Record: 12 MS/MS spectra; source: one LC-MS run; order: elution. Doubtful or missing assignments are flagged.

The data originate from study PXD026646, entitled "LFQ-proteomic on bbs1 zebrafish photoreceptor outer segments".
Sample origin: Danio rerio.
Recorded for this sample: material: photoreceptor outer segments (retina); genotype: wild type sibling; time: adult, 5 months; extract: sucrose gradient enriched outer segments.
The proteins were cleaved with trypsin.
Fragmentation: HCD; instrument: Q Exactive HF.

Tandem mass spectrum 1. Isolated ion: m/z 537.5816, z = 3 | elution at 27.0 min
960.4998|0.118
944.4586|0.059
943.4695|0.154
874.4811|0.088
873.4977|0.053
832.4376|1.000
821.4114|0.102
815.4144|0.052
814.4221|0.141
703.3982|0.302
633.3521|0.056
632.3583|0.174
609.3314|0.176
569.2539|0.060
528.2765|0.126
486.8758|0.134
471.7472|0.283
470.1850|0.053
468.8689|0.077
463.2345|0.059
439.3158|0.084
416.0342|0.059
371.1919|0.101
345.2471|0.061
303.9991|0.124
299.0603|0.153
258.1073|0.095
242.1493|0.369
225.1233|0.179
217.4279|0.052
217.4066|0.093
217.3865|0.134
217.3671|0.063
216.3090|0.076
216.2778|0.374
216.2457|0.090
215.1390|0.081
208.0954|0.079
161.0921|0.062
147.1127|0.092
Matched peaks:
609.3314: y(5)
821.4114: y(7)
147.1127: y(1)
161.0921: a(2)
Best match: TSASGQEEPDPLHDK, uncertain, 60%; alternatively anything else, uncertain, 40%
Precursor neutral mass: 1609.723 Da

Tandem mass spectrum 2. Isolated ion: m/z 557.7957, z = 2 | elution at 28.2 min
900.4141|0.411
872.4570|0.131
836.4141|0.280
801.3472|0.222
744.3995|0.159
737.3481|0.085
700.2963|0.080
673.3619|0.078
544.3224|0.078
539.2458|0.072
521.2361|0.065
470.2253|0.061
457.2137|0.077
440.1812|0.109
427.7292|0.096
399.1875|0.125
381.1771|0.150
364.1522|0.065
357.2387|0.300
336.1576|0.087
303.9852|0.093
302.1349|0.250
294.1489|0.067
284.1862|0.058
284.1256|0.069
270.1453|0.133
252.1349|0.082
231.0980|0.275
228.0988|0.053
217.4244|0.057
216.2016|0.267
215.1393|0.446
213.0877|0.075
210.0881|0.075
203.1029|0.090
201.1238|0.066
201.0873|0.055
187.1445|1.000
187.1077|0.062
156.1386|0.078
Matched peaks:
215.1393: a(2)
744.3995: y(7)
872.4570: y(8)
427.7292: y(8)-H2O 2+
544.3224: y(5)
673.3619: y(6)
Best match: LEQAEAQLGR, probable, 90%
Elemental formula: C46H79N15O17; Calculated mass: 1113.5778 Da; Error: -0.9 ppm; Precursor neutral mass: 1113.577 Da
Likely co-fragmented peptide: TIVTNEYM[Oxidation]K [z=2] - y(2) 294.1489, y(3) 457.2137, y(5) 700.2963, y(6) 801.3472, y(7) 900.4141

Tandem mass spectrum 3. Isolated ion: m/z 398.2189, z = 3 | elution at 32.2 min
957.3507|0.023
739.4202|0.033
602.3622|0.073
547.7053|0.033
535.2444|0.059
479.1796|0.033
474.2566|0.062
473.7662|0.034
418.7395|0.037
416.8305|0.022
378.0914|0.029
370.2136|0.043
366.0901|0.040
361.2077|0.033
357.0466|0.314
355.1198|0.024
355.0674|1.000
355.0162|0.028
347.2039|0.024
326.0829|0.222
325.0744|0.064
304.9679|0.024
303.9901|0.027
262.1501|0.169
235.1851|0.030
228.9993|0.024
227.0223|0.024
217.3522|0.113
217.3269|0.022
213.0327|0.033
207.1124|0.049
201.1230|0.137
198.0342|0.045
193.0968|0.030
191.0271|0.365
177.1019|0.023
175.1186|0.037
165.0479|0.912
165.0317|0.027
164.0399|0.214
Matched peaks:
201.1230: a(2)
602.3622: y(5)
474.2566: y(8)-NH3 2+
370.2136: y(6) 2+
175.1186: y(1)
418.7395: y(7) 2+
473.7662: y(8)-H2O 2+
361.2077: y(6)-H2O 2+
739.4202: y(6)
Best match: DLQPHSIVQR, probable, 90%
Elemental formula: C51H85N17O16; Calculated mass: 1191.6360 Da; Error: -1.0 ppm; Precursor neutral mass: 1191.635 Da

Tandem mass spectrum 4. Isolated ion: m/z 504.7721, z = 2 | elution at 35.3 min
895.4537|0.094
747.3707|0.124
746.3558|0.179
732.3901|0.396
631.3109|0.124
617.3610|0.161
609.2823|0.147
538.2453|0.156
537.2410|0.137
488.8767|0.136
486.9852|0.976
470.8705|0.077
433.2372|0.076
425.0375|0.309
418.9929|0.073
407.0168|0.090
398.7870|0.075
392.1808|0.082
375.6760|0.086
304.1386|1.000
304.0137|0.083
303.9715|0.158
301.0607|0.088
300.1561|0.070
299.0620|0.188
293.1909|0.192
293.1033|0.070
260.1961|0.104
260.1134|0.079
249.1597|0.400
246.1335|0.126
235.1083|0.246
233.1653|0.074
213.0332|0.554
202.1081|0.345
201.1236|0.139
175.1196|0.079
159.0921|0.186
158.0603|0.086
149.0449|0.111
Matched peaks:
249.1597: a(2)
732.3901: y(7)
617.3610: y(6)
895.4537: y(8)
392.1808: b(3)
433.2372: y(4)
Best match: LYDLAAQSK, secure, 99%
Elemental formula: C45H73N11O15; Calculated mass: 1007.5288 Da; Error: +0.9 ppm; Precursor neutral mass: 1007.530 Da

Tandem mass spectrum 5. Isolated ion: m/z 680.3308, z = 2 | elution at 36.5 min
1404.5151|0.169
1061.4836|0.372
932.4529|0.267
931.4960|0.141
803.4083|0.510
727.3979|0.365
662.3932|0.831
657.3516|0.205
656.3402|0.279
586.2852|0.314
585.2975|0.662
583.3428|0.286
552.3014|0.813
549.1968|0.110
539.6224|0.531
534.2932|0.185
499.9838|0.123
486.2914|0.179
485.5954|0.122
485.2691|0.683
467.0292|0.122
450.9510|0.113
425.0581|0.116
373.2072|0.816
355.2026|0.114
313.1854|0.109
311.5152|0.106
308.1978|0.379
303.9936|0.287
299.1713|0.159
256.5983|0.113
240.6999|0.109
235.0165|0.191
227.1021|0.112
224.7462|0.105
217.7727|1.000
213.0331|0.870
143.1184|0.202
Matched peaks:
585.2975: y(5)
803.4083: y(7)
1061.4836: y(9)
656.3402: y(6)
932.4529: y(8)
143.1184: a(2)
299.1713: b(3)
Best match: AVQEEFAPSPER, probable, 90%
Elemental formula: C59H90N16O21; Calculated mass: 1358.6466 Da; Error: +0.3 ppm; Precursor neutral mass: 1358.647 Da

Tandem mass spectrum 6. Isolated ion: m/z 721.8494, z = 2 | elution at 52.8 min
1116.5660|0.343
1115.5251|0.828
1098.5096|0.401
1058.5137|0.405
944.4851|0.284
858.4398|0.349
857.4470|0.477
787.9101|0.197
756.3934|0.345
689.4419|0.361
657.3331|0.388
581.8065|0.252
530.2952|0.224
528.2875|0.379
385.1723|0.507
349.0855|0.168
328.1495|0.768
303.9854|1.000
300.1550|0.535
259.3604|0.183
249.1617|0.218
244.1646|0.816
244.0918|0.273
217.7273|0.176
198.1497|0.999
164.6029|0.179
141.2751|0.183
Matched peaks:
244.1646: y(2)
328.1495: b(3)
300.1550: a(3)
385.1723: b(4)
857.4470: y(7)
1058.5137: y(9)
1098.5096: y(10)-NH3
657.3331: y(5)
528.2875: y(4)
756.3934: y(6)
944.4851: y(8)
Best match: [Acetyl]-GDLGNSTVEFHPK, secure, 99%
Elemental formula: C63H95N17O22; Calculated mass: 1441.6838 Da; Error: +0.3 ppm; Precursor neutral mass: 1441.684 Da

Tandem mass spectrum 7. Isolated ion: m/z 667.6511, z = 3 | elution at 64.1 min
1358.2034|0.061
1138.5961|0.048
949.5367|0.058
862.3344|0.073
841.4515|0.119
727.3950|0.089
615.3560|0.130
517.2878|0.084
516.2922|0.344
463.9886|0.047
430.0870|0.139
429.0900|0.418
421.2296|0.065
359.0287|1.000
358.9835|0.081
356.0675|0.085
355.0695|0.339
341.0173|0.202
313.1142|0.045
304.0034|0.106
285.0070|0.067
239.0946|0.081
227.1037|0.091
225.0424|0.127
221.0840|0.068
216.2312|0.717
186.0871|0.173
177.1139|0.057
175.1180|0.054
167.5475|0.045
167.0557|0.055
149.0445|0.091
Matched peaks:
516.2922: y(4)
186.0871: b(2)
615.3560: y(5)
841.4515: y(7)
421.2296: y(7) 2+
175.1180: y(1)
Best match: ANIPTM[Oxidation]DTGENPEVPFPR, probable, 90%
Elemental formula: C86H133N23O30S; Calculated mass: 1999.9309 Da; Error: +0.3 ppm; Precursor neutral mass: 1999.931 Da

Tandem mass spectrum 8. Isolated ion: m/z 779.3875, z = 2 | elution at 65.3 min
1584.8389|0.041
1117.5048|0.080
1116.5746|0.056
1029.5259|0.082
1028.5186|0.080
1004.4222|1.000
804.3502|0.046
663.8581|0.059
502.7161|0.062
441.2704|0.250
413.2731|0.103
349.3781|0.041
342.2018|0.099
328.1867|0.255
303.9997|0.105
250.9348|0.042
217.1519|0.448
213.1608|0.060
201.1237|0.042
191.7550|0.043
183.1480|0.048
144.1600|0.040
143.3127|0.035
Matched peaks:
1004.4222: y(9)
328.1867: b(3)
441.2704: b(4)
413.2731: a(4)
342.2018: internal LDL
1117.5048: y(10)
502.7161: y(9) 2+
213.1608: b(2)
Best match: VLDLIPAC[Carbamidomethyl]ENSGNR, probable, 90%
Elemental formula: C64H108N20O23S; Calculated mass: 1556.7617 Da; Error: -0.8 ppm; Precursor neutral mass: 1556.760 Da

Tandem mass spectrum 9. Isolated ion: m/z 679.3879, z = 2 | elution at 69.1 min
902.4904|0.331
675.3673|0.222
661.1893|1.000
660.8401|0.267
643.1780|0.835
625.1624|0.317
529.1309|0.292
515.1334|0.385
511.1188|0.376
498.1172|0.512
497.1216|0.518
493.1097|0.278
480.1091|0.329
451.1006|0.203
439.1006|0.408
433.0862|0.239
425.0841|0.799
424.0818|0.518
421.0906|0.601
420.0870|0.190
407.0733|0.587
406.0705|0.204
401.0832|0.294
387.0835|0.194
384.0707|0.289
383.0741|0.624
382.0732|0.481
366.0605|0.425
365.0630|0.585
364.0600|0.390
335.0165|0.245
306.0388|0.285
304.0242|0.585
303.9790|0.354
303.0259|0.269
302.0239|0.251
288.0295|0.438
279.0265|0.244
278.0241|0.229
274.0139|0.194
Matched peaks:
902.4904: y(8)
675.3673: y(6)
Best match: LTQLNIDVSNIK, uncertain, 60%; alternatively anything else, uncertain, 40%
Precursor neutral mass: 1356.761 Da

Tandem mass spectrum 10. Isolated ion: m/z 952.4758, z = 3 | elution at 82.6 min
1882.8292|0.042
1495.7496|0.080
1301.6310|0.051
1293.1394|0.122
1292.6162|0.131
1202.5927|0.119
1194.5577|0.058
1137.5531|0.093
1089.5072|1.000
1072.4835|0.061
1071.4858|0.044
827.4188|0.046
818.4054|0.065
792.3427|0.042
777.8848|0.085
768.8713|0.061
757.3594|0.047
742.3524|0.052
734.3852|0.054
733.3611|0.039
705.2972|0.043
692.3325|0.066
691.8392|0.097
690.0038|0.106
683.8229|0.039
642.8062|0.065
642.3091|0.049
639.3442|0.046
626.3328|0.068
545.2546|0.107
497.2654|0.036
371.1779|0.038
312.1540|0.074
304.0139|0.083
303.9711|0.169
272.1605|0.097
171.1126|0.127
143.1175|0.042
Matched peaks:
1089.5072: y(10)
1292.6162: y(23) 2+
171.1126: b(2)
1202.5927: y(11)
545.2546: y(10) 2+
272.1605: b(3)
777.8848: b(14) 2+
312.1540: internal PVD
626.3328: internal PVDWK
818.4054: b(15)-H2O 2+
768.8713: b(14)-H2O 2+
1072.4835: y(10)-NH3
1194.5577: y(21) 2+
827.4188: b(15) 2+
1071.4858: y(10)-H2O
705.2972: y(6)
143.1175: a(2)
792.3427: y(7)
Best match: VATPVDWKPGQEVM[Oxidation]VIPSLSDEEANK, probable, 90%
Elemental formula: C125H199N31O43S; Calculated mass: 2854.4059 Da; Error: -0.1 ppm; Precursor neutral mass: 2854.406 Da

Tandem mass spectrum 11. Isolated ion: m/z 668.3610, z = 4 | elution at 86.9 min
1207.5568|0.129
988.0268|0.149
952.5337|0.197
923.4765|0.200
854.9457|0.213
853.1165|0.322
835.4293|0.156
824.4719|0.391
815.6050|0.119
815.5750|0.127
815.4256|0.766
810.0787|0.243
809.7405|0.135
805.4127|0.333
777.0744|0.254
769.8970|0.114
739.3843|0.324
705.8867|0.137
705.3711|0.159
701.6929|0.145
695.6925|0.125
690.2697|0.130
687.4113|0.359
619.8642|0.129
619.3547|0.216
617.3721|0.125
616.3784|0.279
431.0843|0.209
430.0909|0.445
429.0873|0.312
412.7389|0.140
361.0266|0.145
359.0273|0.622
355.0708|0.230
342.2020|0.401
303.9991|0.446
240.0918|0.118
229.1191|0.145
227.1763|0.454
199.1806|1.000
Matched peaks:
199.1806: a(2)
815.4256: y(23) 3+
227.1763: b(2)
342.2020: b(3)
824.4719: y(8)
687.4113: y(7)
805.4127: y(16) 2+
739.3843: y(21) 3+
853.1165: y(24) 3+
616.3784: y(6)
777.0744: y(22) 3+
619.3547: y(12) 2+
854.9457: y(17) 2+
923.4765: y(18) 2+
952.5337: y(9)
705.3711: y(14) 2+
701.6929: y(20) 3+
229.1191: internal LD
412.7389: y(8) 2+
769.8970: y(15) 2+
Best match: ILDLLEQHVAEGDVSVQHAGLSALR, secure, 99%
Elemental formula: C116H192N34O38; Calculated mass: 2669.4137 Da; Error: +0.5 ppm; Precursor neutral mass: 2669.415 Da

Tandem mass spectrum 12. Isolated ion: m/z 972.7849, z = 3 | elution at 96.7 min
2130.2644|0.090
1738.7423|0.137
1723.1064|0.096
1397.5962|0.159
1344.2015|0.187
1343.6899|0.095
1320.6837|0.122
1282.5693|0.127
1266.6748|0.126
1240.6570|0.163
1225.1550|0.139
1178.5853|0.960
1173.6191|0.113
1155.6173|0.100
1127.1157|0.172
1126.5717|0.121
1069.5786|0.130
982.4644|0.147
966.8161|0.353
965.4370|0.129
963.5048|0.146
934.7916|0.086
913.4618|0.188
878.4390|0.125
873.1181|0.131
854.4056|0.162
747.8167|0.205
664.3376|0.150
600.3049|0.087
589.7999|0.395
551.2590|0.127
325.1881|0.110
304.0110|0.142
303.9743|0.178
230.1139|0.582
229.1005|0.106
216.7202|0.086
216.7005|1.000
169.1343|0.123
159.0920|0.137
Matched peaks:
1178.5853: y(11)
589.7999: y(11) 2+
747.8167: b(13) 2+
854.4056: y(8)
1397.5962: b(12)
982.4644: y(9)
1738.7423: b(15)
965.4370: b(8)
1282.5693: b(11)
325.1881: internal PVQ
Best match: DTPILQC[Carbamidomethyl]HGEMDPMIPVQFGAMTAEK, probable, 90%
Elemental formula: C125H198N32O40S4; Calculated mass: 2915.3326 Da; Error: +0.1 ppm; Precursor neutral mass: 2915.333 Da